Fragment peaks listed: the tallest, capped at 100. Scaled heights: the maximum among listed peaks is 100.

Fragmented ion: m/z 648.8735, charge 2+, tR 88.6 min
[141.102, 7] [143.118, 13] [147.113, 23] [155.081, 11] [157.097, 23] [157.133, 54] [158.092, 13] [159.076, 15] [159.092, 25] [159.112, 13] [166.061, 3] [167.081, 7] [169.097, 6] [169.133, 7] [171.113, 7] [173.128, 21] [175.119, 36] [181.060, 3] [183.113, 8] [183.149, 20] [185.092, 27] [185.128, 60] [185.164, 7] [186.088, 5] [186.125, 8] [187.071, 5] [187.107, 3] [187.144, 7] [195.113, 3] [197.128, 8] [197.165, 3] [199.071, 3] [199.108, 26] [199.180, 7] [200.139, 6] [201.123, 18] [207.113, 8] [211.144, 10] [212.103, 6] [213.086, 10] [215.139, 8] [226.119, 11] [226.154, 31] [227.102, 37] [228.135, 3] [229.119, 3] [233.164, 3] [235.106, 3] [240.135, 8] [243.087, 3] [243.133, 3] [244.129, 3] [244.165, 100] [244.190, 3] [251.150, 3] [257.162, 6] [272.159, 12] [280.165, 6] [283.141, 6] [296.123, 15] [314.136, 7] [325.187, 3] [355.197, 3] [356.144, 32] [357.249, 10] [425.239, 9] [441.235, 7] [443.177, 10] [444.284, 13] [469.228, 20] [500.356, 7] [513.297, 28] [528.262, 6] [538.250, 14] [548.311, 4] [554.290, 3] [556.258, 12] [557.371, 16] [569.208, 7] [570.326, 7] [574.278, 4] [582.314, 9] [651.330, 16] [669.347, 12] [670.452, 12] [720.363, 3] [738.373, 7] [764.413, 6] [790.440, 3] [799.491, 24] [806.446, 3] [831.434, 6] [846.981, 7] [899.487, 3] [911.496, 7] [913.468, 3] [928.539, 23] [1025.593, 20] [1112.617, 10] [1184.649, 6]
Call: LASPEEILSLPK
Match probability: 0.99
Mods: none
Mass error: -0.9 ppm
Bond coverage: 10 of 11
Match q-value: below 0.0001
Precursor neutral mass: 1295.732 Da
Order taken from the database: L1-A2
Peak assignments:
147.113 → y1 +K
244.165 → y2 +P
357.249 → y3 +L
444.284 → y4 +S
557.371 → y5 +L
670.452 → y6 +I
799.491 → y7 +E
928.539 → y8 +E
1025.593 → y9 +P
513.297 → y9++
1112.617 → y10 +S
185.128 → b2 +LA
272.159 → b3 +S
226.154 → y2-H2O
157.133 → a2
296.123 → int. SPE-H2O
314.136 → int. SPE
356.144 → int. PEE
443.177 → int. SPEE
469.228 → int. PEEI
582.314 → int. PEEIL
669.347 → int. PEEILS

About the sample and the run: The biological material was derived from Equus caballus. Protein cleavage by trypsin. Frag. method: HCD.